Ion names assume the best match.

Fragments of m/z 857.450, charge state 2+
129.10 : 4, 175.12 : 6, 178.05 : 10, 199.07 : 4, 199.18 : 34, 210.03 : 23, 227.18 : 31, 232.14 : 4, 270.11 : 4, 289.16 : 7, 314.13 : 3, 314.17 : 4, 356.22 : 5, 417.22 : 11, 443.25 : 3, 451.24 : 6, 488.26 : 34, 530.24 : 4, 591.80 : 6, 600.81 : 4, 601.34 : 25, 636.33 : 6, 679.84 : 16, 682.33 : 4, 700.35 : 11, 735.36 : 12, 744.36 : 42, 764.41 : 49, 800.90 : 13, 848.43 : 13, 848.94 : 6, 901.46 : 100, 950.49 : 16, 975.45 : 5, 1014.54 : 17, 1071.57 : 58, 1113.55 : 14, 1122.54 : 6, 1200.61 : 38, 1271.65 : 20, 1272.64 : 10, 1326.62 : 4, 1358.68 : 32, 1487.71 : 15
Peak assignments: 175.12 is y1, 199.18 is a2, 227.18 is b2, 232.14 is y2, 289.16 is y3, 356.22 is b3, 417.22 is y4, 443.25 is b4, 451.24 is y8 2+, 488.26 is y5, 591.80 is y11-H2O 2+, 600.81 is y11 2+, 601.34 is y6, 636.33 is y12 2+, 679.84 is y13 2+, 682.33 is b7-H2O, 700.35 is b7, 735.36 is y14-H2O 2+, 744.36 is y14 2+, 764.41 is y7, 800.90 is y15 2+, 848.43 is prec-H2O 2+, 848.94 is prec-NH3 2+, 901.46 is y8, 950.49 is b9, 1014.54 is y9, 1071.57 is y10, 1113.55 is b10, 1200.61 is y11, 1271.65 is y12, 1358.68 is y13, 1487.71 is y14
Peptide: LLESAEGIHYIAQGGR
Confidence: 0.99
Not ruled out: none close
Calculated mass: 1712.8846 Da
Share of listed intensity explained: 89%
Species: Pseudomonas aeruginosa
Precursor neutral mass: 1712.885 Da
Order not fixed by the main ion series: none

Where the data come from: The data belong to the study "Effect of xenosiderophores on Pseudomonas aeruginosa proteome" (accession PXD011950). Sampled organism(s): Pseudomonas aeruginosa PAO1. Cells lysed by sonication; protein precipitated with ammonium acetate in methanol, reduced, alkylated and digested with trypsin; nanoLC-MS/MS on an EASY-nLC 1000 with a Q Exactive Plus, label-free shotgun proteomics. Sample details: strain: PAO1; material: cell lysate; medium: iron-starvation medium. The digest was prepared with trypsin.